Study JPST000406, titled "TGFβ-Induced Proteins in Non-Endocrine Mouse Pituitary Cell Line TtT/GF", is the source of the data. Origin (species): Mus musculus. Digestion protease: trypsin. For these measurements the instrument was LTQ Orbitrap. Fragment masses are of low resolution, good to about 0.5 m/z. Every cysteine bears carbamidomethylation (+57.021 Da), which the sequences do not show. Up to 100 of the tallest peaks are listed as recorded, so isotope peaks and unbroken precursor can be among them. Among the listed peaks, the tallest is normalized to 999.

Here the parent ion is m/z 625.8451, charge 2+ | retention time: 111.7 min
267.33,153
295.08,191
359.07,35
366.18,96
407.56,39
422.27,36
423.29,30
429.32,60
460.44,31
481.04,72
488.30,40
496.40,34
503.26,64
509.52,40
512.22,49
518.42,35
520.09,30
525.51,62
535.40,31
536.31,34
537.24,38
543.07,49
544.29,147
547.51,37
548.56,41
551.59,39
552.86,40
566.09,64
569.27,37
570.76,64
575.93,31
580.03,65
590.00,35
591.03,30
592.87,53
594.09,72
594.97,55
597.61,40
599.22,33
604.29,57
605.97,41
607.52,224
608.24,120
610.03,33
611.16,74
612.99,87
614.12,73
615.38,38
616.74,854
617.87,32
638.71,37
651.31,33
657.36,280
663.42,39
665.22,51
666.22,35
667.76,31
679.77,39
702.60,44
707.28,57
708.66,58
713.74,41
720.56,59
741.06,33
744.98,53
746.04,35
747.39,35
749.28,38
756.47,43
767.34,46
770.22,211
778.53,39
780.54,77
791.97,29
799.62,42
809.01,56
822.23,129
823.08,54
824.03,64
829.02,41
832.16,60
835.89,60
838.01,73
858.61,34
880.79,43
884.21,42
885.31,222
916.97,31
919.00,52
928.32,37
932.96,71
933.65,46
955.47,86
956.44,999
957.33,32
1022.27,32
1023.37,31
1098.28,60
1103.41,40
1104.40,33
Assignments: 956.44: y8 | 616.74: prec-18^2 | 657.36: y5 | 885.31: y7 | 770.22: y6 | 295.08: b2 | 544.29: y4 | 822.23: b7 | 366.18: b3 | 481.04: b4 | 594.09: b5 | 707.28: b6 | 823.08: b7+i | 1103.41: y9 | 1104.40: y9+i
Top hit: FFADLLDYIK[+6.0201] - 99%
Chemical formula: C56[13C]6H89N11O16 | Precursor error: +5.3 ppm | Matched intensity: 45% | Backbone bonds with an ion: 7 of 9 | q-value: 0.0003 | From protein: Hypoxanthine-guanine phosphoribosyltransferase (Hprt1, P00493) | Location: 74-83 | Protein's organism: Mus musculus | Precursor neutral mass: 1249.676 Da